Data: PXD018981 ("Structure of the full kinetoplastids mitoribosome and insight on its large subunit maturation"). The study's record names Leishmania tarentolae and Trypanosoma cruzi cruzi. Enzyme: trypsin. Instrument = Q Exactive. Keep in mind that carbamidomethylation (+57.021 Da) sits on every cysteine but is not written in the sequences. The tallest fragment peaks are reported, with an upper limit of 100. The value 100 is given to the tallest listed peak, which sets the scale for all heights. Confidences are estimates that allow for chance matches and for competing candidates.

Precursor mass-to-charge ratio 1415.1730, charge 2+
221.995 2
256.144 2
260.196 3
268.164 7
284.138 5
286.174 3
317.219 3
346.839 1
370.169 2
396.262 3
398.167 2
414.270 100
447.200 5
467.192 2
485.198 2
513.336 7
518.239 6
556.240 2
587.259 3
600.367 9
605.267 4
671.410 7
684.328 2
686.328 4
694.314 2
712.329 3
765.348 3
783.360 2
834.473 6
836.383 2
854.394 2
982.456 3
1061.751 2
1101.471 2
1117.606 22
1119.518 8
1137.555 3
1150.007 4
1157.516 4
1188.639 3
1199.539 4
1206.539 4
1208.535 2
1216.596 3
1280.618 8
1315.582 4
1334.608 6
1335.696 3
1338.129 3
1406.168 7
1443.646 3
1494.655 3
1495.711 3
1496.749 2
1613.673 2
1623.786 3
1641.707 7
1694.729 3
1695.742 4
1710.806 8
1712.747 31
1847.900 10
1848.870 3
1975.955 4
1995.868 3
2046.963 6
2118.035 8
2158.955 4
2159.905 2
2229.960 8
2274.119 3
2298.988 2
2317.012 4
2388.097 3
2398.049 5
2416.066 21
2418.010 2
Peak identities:
- PW-CO internal, 256.144
- y2+, 260.196
- PGL internal, 268.164
- PW internal, 284.138
- y3+, 317.219
- a5+, 370.169
- y4-H2O+, 396.262
- b5+, 398.167
- y4+, 414.270
- PWY internal, 447.200
- b6-H2O+, 467.192
- b6+, 485.198
- y5+, 513.336
- APWY internal, 518.239
- b7+, 556.240
- y6+, 600.367
- PWYAS internal, 605.267
- y7+, 671.410
- a9+, 684.328
- b9-H2O+, 694.314
- b9+, 712.329
- b10-H2O+, 765.348
- b10+, 783.360
- y8+, 834.473
- b11-H2O+, 836.383
- b11+, 854.394
- b12+, 982.456
- y10+, 1117.606
- b13+, 1119.518
- y21++, 1137.555
- b23-H2O++, 1150.007
- y11+, 1188.639
- b24-H2O++, 1199.539
- b14+, 1206.539
- b24++, 1208.535
- y23++, 1216.596
- y25++, 1280.618
- b15+, 1334.608
- y12+, 1335.696
- y26++, 1338.129
- p-H2O++, 1406.168
- b16+, 1494.655
- y13+, 1495.711
- y14+, 1623.786
- b17+, 1641.707
- b18-H2O+, 1694.729
- b18-NH3+, 1695.742
- y15+, 1710.806
- b18+, 1712.747
- y16+, 1847.900
- y17+, 1975.955
- b20+, 1995.868
- y18+, 2046.963
- y19+, 2118.035
- b21+, 2158.955
- b22+, 2229.960
- y21+, 2274.119
- b23-H2O+, 2298.988
- b23+, 2317.012
- b24-H2O+, 2398.049
- b24+, 2416.066
Ranked matches: {"GPN[Deamidated]GASAGVAAQHSQCFAPWYASVPGLK": "secure"}
PTMs: deamidation on N3; Chemical formula: C126H185N35O38S; Theoretical neutral mass: 2828.3340 Da; Share of listed intensity explained: 91%; Bond coverage: 22 of 27; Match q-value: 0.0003; Neutral mass: 2828.331 Da; Residues the ladder does not order: G1-P2, G4-A5, G8-V9, P19-W20, L27-K28